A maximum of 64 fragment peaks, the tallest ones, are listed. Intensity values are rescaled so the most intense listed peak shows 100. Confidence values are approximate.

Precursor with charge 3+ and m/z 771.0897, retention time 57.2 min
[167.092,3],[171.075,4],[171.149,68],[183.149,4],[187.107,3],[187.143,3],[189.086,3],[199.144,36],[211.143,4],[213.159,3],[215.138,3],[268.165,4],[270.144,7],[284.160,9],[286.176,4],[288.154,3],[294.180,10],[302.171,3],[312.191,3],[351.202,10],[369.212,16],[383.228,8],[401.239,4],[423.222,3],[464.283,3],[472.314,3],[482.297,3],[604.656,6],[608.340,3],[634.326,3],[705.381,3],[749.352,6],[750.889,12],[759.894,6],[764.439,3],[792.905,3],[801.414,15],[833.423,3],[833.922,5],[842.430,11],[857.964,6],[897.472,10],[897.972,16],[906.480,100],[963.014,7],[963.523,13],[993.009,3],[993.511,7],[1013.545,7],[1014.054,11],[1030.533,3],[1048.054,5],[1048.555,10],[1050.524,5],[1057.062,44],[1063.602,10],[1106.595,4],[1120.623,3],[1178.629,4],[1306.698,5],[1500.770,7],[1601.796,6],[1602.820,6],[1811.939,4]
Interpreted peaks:
294.180 y2
423.222 y3
608.340 y5
764.439 y6
1063.602 y8
1178.629 y9
1306.698 y10
1500.770 y11
750.889 y11^2+
801.414 y12^2+
1811.939 y14
906.480 y14^2+
963.014 y15^2+
1013.545 y16^2+
1057.062 y17^2+
1106.595 y18^2+
199.144 b2
286.176 b3
792.905 y12-17^2+
897.472 y14-18^2+
897.972 y14-17^2+
1048.054 y17-18^2+
1048.555 y17-17^2+
268.165 b3-18
369.212 b4-18
482.297 b5-18
171.149 a2
171.075 int(ST-18)
183.149 int(LP-28)
187.107 int(VS)
187.143 int(TL-28)
189.086 int(ST)
211.143 int(LP)
215.138 int(TL)
270.144 int(VST-18)
284.160 int(STL-18)
288.154 int(VST)
302.171 int(STL)
312.191 int(TLP)
401.239 int(VSTL)
634.326 int(PITH(+57.02)Q)
749.352 int(PITH(+57.02)QD)
963.523 y15^2+ isotope
1014.054 y16^2+ isotope
ID: VVSTLPITH(+57.02)QDWLRGKEFK
Posterior probability: 90%
Mods: carbamidomethylation on H9
Molecular formula: C106H167N29O29
Monoisotopic mass: 2310.2485 Da
Precursor mass error: -0.5 ppm
Explained intensity: 83%
Backbone bonds with an ion: 14 of 18
Order not fixed by the main ion series: P6-I7, W12-L13, G15-K16, F18-K19

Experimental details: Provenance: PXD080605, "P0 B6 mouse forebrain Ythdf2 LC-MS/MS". The origin of the sample is Mus musculus. Sample details: strain: C57BL/6; material: forebrain; time: postnatal day 0; genotype: wild type; treatment: Ythdf2 antibody pull-down; extract: co-immunoprecipitation, in-gel digest. Enzyme: trypsin. Instrument: Q Exactive Plus, HCD.